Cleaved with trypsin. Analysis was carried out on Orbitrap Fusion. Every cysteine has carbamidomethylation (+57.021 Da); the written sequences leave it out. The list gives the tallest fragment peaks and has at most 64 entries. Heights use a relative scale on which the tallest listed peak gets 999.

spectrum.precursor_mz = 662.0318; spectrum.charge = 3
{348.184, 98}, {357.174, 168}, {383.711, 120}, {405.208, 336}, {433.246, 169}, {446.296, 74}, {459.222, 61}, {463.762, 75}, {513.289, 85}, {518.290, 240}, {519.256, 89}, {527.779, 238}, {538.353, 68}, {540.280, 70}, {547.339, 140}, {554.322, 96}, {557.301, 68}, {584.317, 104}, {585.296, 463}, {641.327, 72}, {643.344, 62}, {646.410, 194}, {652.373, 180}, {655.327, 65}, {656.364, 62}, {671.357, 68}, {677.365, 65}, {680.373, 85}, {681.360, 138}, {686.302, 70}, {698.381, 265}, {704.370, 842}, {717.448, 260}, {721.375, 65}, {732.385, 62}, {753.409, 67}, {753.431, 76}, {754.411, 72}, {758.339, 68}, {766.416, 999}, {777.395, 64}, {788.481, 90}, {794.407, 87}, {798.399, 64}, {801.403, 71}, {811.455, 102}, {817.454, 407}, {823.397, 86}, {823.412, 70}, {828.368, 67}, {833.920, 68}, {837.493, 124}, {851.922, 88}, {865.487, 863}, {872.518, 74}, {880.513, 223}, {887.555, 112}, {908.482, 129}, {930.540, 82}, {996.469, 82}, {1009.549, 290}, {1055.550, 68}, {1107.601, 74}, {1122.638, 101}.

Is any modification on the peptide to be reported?
No modification to report.

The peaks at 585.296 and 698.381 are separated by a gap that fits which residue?
A gap of 113.085 fits leucine or isoleucine (L/I), residue mass 113.084.

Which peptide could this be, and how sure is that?
TQNQLILNELLWLGNSK [high, 99%]

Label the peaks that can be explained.
348.184: y3
357.174: LNE internal
405.208: y4
518.290: y5
557.301: a5
585.296: b5
680.373: b6-H2O
681.360: b6-NH3
698.381: b6
704.370: y6
811.455: b7
817.454: y7
908.482: b8-NH3
930.540: y8

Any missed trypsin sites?
No, none.